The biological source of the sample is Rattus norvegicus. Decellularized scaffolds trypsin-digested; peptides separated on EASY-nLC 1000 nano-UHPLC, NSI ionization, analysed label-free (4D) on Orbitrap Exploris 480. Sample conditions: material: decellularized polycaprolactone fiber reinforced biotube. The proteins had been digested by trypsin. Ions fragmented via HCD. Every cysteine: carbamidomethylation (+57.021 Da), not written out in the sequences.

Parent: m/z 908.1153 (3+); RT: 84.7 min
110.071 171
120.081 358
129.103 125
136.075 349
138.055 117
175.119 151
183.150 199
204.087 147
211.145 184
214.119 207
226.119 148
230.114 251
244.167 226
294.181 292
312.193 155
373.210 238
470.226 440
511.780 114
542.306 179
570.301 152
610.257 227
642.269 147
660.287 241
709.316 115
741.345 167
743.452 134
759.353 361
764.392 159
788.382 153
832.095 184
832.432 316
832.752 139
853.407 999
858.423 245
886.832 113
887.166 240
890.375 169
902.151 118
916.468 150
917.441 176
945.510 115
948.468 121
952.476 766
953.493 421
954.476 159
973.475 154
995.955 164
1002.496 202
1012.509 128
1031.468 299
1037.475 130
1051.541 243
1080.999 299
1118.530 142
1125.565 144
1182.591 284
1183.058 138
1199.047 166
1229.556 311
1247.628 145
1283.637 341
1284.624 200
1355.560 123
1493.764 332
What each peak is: 129.103 y1-H2O, 136.075 immonium Y, 244.167 y2, 294.181 internal-PLT-H2O, 312.193 internal-PLT, 542.306 internal-PLTMV, 610.257 internal-PYDAY, 642.269 b6-H2O, 660.287 b6, 741.345 b7-H2O, 759.353 b7, 853.407 y7, 858.423 b8, 952.476 y8, 973.475 y18-H2O^2, 1051.541 y9, 1182.591 y10, 1229.556 b12, 1283.637 y11, 1493.764 y13
Peptide candidates: {"TSDQDLVVDAGQPLTMVVPYDAYPK": "90%"}
Modified residues: none
Theoretical neutral mass: 2721.3207 Da
Mass error: +1.2 ppm
Bond coverage: 10 of 24
Precursor neutral mass: 2721.324 Da
Residues whose order the peaks leave open: T1-L6, D9-Q12, P13-L14, P19-Y23, P24-K25